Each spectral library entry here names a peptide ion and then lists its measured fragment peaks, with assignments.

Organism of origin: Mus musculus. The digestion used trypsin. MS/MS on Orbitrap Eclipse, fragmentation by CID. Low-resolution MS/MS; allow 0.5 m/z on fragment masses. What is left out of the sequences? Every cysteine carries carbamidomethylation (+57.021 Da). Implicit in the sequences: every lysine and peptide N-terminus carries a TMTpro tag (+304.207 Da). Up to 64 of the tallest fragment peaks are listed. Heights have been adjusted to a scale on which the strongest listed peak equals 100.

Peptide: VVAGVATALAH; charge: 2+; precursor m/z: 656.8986
1. 209.08=2 "y2-H2O"
2. 227.14=13 "y2"
3. 340.20=4 "y3"
4. 365.75=10
5. 376.32=3 "a1"
6. 401.28=7
7. 404.23=9 "b1"
8. 411.22=3 "y4"
9. 442.65=37
10. 443.25=3
11. 451.62=8
12. 478.32=100
13. 479.11=4
14. 487.28=10
15. 488.22=2
16. 503.30=6 "b2"
17. 512.38=3 "y5"
18. 534.89=2
19. 543.78=13
20. 570.38=3
21. 574.27=5 "b3"
22. 579.22=5
23. 583.20=4 "y6"
24. 591.36=2
25. 602.94=2
26. 603.76=3
27. 624.85=6
28. 625.84=3
29. 626.82=2
30. 631.41=6 "b4"
31. 633.93=8
32. 634.86=4
33. 636.38=2
34. 640.71=3
35. 641.50=3
36. 644.99=2
37. 647.83=18 "precursor-H2O++"
38. 691.76=2
39. 719.38=2
40. 725.33=2
41. 730.31=11 "b5"
42. 731.57=3
43. 758.63=2
44. 801.30=12
45. 802.10=2
46. 810.58=3
47. 821.96=2
48. 823.35=2
49. 884.61=2 "b7-H2O"
50. 902.53=14 "b7"
51. 909.42=12 "y10"
52. 955.66=14 "b8-H2O"
53. 973.53=15 "b8"
54. 1083.63=2
55. 1086.67=58 "b9"
56. 1088.34=3
57. 1140.49=2
58. 1151.58=5
59. 1152.58=7
60. 1155.60=5
61. 1156.64=6
62. 1157.71=93 "b10"
63. 1158.80=17 "b10 isotope"
64. 1159.89=4
Estimated confidence: 99%

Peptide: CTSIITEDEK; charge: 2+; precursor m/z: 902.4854
1. 441.92=14
2. 451.64=18
3. 465.15=21 "b1"
4. 580.26=22 "y2"
5. 635.40=20 "b3-H2O"
6. 653.18=19 "b3"
7. 676.92=16
8. 694.77=23
9. 695.66=14
10. 748.34=12 "b4-H2O"
11. 766.50=52 "b4"
12. 793.28=39
13. 803.60=17
14. 817.22=12
15. 824.52=61 "y4"
16. 830.51=16
17. 856.74=37
18. 857.50=13
19. 861.52=40
20. 869.02=31
21. 871.30=32
22. 872.66=38
23. 879.31=30 "b5"
24. 880.05=13
25. 881.34=25
26. 885.85=15
27. 887.43=37
28. 888.23=12
29. 925.25=43 "y5"
30. 964.84=16
31. 970.19=22
32. 980.47=40 "b6"
33. 1003.06=12
34. 1008.79=38
35. 1018.57=15
36. 1031.16=20
37. 1032.65=21
38. 1038.59=45 "y6"
39. 1042.21=24
40. 1090.08=24
41. 1107.66=31
42. 1109.69=22 "b7"
43. 1144.53=22
44. 1145.72=12
45. 1149.08=35
46. 1151.54=14 "y7"
47. 1152.17=28
48. 1218.60=13
49. 1224.54=100 "b8"
50. 1230.54=15
51. 1274.47=22
52. 1353.58=32 "b9"
53. 1357.72=13
54. 1373.05=13
55. 1462.43=28
56. 1574.87=36
57. 1603.82=14
58. 1626.33=14
59. 1643.61=30
60. 1644.54=19
61. 1646.68=46
62. 1647.62=59
63. 1648.68=67
64. 1649.42=17
Estimated confidence: 99%

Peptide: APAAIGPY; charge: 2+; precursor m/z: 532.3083
1. 279.16=67 "y2"
2. 279.96=4
3. 288.22=15
4. 336.22=69 "y3"
5. 337.18=3
6. 375.31=7
7. 376.29=9 "b1"
8. 386.11=2
9. 393.26=5
10. 418.41=4
11. 419.29=9
12. 424.11=2
13. 433.28=7
14. 441.65=8
15. 449.18=40 "y4"
16. 450.26=6 "y4 isotope"
17. 451.26=7
18. 461.31=4
19. 462.51=2
20. 465.57=4
21. 472.13=4
22. 475.31=3
23. 483.01=2
24. 487.96=24
25. 489.23=4
26. 494.90=2
27. 495.76=2
28. 497.34=4
29. 503.09=7
30. 504.27=17
31. 505.92=2
32. 508.18=4
33. 509.29=3
34. 511.08=5
35. 513.86=3
36. 514.51=4
37. 515.16=3
38. 516.73=3
39. 517.53=2
40. 520.29=8 "y5"
41. 521.59=4
42. 523.30=18 "precursor-H2O++"
43. 525.16=4
44. 526.15=2
45. 544.29=9 "b3"
46. 565.11=3
47. 586.49=3
48. 615.36=47 "b4"
49. 625.33=3
50. 632.23=2
51. 650.76=4
52. 652.50=5
53. 656.17=6
54. 656.85=3
55. 657.54=5
56. 658.16=3
57. 688.21=7
58. 719.47=2
59. 720.25=3
60. 727.69=4
61. 728.48=100 "b5"
62. 785.47=98 "b6"
63. 787.33=2
64. 847.08=3
Estimated confidence: 98%